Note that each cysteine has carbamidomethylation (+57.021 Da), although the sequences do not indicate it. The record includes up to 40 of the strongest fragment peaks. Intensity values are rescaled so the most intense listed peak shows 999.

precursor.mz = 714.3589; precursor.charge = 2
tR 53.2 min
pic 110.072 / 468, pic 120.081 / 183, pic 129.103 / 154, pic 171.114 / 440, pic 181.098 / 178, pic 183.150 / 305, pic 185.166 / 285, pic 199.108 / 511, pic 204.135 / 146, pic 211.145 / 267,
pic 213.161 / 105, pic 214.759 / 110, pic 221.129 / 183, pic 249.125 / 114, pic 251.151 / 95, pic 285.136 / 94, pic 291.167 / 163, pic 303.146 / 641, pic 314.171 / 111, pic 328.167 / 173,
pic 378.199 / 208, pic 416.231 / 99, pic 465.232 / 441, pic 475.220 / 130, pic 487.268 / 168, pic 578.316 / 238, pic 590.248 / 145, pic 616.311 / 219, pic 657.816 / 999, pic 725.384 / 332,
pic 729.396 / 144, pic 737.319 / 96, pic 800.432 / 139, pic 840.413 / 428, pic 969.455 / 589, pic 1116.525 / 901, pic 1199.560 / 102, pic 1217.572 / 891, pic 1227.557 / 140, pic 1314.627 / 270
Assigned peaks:
ion	m/z
y12(2+)	657.82
y10	1116.53
y11	1217.57
y9	969.46
internal PT	199.11
y5	465.23
internal PT-CO	171.11
y8	840.41
y7	725.38
a2	183.15
y12	1314.63
b2	211.15
y6	578.32
y4	378.20
immonium F	120.08
internal TF-CO	221.13
internal PT-H2O	181.10
y3	291.17
y1-H2O	129.10
y2	204.14
internal PTFED	590.25
internal PTFE	475.22
internal TF	249.13
y11-H2O	1199.56
internal PTFEDF	737.32
Possible peptides:
* IPTFEDFLSSSGK, very high, 99%
Chemical formula: C65H98N14O22
Theoretical neutral mass: 1426.6980 Da
Precursor error: +3.7 ppm
Order not shown by the fragments: G12-K13

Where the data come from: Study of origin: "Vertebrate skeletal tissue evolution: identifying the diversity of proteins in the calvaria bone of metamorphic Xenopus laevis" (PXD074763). Sample origin: Xenopus laevis. Digestion: trypsin. Data were collected with HCD fragmentation on Q Exactive HF-X.